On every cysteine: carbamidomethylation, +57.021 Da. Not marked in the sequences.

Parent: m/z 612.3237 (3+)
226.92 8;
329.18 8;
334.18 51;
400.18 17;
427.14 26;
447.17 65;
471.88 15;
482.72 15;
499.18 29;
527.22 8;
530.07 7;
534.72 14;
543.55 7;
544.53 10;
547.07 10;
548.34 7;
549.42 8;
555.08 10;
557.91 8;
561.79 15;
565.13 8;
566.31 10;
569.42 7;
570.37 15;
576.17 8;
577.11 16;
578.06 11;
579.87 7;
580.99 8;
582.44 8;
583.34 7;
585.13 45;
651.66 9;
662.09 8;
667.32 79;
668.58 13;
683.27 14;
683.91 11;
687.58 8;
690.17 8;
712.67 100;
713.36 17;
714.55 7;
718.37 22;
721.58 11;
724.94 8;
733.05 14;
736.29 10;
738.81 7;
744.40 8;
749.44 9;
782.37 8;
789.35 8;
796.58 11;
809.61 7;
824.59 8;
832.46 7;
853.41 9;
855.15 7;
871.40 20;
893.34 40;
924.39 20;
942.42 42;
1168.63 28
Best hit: TEGALQISAAPEPAVAPGR
Probability correct: 99%
Runners-up: nothing close
Molecular formula: C79H131N23O27 | Calculated monoisotopic mass: 1833.9585 Da | Bond coverage: 9 of 18 | Protein match: SH3 and multiple ankyrin repeat domains protein 2 (Shank2, Q80Z38) | Location: 980-998 | Organism: Mus musculus | Neutral mass: 1833.949 Da | Order not fixed by the main ion series: T1-A4, L5-I7, S8-A9, P11-E12, P17-R19
Annotated peaks:
667.32: y7
447.17: y9(2+)
334.18: y7(2+)
585.13: b12(2+)
942.42: b10
893.34: y9
499.18: y5
1168.63: b12
427.14: b9-18(2+)
718.37: b15(2+)
924.39: b10-18
871.40: b9
713.36: b7
400.18: y4
471.88: b10(2+)
482.72: y10(2+)
570.37: y6
561.79: y12(2+)
853.41: b9-18
329.18: y3
782.37: b8-18
738.81: y15(2+)
714.55: b7 iso1

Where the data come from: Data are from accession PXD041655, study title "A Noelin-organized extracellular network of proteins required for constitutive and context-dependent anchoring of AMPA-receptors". Species in the dataset: Mus musculus and Rattus norvegicus. The sample: method: Orbitrap Elite, nanoLC-MS/MS, CID top-10, positive; genotype: wild type; treatment: affinity purification with anti-His-tag antibody. Cleaved with trypsin. Ions fragmented via CID. Fragments were measured at unit resolution, so match them within 0.5 m/z.